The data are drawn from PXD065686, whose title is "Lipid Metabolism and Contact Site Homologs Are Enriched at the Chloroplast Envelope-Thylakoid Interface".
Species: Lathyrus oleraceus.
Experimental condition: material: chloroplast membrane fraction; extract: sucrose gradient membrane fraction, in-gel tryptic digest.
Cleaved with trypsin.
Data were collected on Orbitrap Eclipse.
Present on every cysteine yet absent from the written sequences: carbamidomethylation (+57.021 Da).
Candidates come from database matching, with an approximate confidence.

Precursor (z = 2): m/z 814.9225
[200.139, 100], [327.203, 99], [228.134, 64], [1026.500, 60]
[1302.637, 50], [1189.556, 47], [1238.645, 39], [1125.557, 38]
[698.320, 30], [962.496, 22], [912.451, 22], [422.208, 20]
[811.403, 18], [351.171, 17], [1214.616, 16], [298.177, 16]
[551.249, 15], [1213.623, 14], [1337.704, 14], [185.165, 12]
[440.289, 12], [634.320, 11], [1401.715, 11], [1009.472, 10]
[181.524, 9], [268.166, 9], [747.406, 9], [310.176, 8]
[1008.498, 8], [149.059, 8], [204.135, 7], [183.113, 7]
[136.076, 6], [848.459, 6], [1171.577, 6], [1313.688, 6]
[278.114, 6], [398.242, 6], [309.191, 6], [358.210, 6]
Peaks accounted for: {"imm(Y)": 136.08, "a2": 200.14, "y2": 204.14, "b2": 228.13, "internal YN": 278.11, "b3-H2O": 309.19, "b3-NH3": 310.18, "b3": 327.20, "y3": 351.17, "y4-CH4SO": 358.21, "y4": 422.21, "b4": 440.29, "y5": 551.25, "y6-CH4SO": 634.32, "y6": 698.32, "y7-CH4SO": 747.41, "y7": 811.40, "y8": 912.45, "y9-CH4SO": 962.50, "y9-NH3": 1009.47, "y9": 1026.50, "y10-CH4SO": 1125.56, "y10": 1189.56, "y11-CH4SO": 1238.65, "y11": 1302.64, "y12-CH4SO": 1337.70, "y12": 1401.72}
Leading candidate: NLVLYNTLFEAM[Oxidation]GK, probability 0.99
Elemental formula: C74H117N17O22S
Error: +1.5 ppm
Intensity explained: 86%
Cleavages seen: 11 of 13
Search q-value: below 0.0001
Source protein: Smr domain-containing protein (KIW84_042400, A0A9D4XCB9)
Location: 327-340
Precursor neutral mass: 1627.830 Da
Order taken from the database: N1-L2, G13-K14